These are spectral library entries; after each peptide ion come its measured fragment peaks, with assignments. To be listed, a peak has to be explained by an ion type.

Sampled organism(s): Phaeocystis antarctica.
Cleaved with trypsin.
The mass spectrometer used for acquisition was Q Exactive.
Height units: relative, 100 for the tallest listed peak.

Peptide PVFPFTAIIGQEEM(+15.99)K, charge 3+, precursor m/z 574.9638
120.080	81	immonium F
129.102	65	y1-H2O
130.086	13	y1-NH3
145.096	6	internal TA-CO
147.112	14	y1
157.133	14	internal AI-CO
169.132	12	a2
173.091	6	internal TA
185.128	6	internal AI
186.087	6	internal GQ
197.127	35	b2
199.180	23	internal II-CO
217.133	11	internal FP-CO
227.175	7	internal II
230.148	10	y2-CH4SO
245.127	11	internal FP
249.121	6	internal FT
258.105	6	internal QE
277.118	7	y2-NH3
294.146	25	y2
315.129	6	internal GQE
328.163	25	internal PFT-H2O
344.195	27	b3
346.175	9	internal PFT
405.175	7	y3-H2O
417.211	29	internal PFTA
423.189	12	y3
441.247	26	b4
488.232	9	y4-CH4SO
552.231	11	y4
671.354	36	b6-H2O
673.310	78	y6-CH4SO
689.361	9	b6
737.308	100	y6
742.384	26	b7-H2O
760.402	36	b7
786.391	51	y7-CH4SO
850.390	40	y7
Confidence: 99%

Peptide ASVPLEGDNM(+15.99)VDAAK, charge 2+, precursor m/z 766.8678
129.102	15	y1-H2O
130.086	3	y1-NH3
141.066	3	b2-H2O
147.113	18	y1
159.077	10	b2
183.149	100	internal PL-CO
197.128	3	internal VP
211.144	57	internal PL
218.149	10	y2
240.134	29	b3-H2O
243.134	4	internal LE
289.187	16	y3
340.187	26	internal PLE
404.213	14	y4
503.286	8	y5
512.236	11	internal PLEGD
606.300	29	y12-CH4SO²⁺
629.290	3	y12-H2O²⁺
638.298	70	y12²⁺
700.357	3	y7-CH4SO
764.354	13	y7
872.409	22	y9-CH4SO
936.410	36	y9
1001.457	23	y10-CH4SO
1047.441	5	y10-H2O
1065.450	49	y10
1178.540	17	y11
1275.589	33	y12
Confidence: 99%